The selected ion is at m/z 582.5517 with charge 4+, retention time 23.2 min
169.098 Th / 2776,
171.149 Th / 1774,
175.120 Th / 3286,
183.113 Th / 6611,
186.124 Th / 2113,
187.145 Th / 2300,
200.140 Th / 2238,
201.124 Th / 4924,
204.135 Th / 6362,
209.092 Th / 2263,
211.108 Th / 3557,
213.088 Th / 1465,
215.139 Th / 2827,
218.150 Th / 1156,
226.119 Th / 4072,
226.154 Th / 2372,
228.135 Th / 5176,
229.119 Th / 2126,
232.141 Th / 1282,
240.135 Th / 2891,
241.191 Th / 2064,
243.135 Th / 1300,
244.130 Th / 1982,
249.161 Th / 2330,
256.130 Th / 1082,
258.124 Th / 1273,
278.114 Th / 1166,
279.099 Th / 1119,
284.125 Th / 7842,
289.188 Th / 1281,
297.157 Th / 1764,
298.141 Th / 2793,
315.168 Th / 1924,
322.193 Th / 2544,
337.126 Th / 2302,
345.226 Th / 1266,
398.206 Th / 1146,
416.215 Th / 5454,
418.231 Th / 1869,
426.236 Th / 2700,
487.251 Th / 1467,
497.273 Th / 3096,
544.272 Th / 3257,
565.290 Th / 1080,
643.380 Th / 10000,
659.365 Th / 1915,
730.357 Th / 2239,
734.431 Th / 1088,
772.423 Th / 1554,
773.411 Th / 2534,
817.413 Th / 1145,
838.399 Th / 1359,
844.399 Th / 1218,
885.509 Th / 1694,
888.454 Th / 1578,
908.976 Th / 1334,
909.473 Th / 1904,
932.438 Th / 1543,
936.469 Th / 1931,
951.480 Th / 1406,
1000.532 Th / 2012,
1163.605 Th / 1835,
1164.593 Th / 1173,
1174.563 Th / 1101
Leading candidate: INPGEPAEKDLYDLEPKEAAK - 0.99
PTMs: none; Monoisotopic mass: 2326.1693 Da; Mass error: +3.6 ppm; Bonds covered: 11 of 20; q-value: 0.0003
Interpreted peaks: 200.140: a2, 201.124: y2-NH3, 211.108: b2-NH3, 218.150: y2, 228.135: b2, 284.125: int(PGE), 289.188: y3, 298.141: int(EPA), 322.193: y6 2+, 418.231: y4, 426.236: y11 3+, 497.273: int(PKEAA), 643.380: y6, 772.423: y7, 885.509: y8, 908.976: y16 2+, 909.473: y16 2+ 13C, 1000.532: y9, 1163.605: y10, 1164.593: b11

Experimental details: Species sampled: Nitrospira moscoviensis. Conditions of this sample: strain: M-1; genome: NZ_CP011801.1; material: cells; medium: NOB mineral salts medium with nitrite; setting: membrane bioreactor, steady state; extract: membrane protein fraction (DDM solubilised). The digesting enzyme was trypsin. Instrument | Q Exactive.